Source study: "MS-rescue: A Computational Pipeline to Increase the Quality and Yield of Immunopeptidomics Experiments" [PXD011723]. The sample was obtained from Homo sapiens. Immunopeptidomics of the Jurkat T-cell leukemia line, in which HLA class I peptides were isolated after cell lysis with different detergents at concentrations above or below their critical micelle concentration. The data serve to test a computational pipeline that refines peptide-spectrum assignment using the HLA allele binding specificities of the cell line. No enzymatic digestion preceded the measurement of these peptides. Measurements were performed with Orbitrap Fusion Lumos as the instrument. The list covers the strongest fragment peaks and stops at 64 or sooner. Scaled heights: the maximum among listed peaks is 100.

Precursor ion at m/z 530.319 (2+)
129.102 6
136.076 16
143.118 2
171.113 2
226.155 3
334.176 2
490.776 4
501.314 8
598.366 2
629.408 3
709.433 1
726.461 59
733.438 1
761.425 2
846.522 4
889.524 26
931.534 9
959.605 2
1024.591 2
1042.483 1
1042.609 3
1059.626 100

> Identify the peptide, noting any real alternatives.
GLYPKPRTK (99%)

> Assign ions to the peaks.
501.314 = y4+ | 629.408 = y5+ | 726.461 = y6+ | 889.524 = y7+ | 171.113 = b2+ | 334.176 = b3+ | 129.102 = y1-H2O+ | 709.433 = y6-NH3+ | 143.118 = a2+ | 1059.626 = parent+ | 226.155 = internal PK | 136.076 = immonium Y

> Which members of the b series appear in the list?
b2 and b3.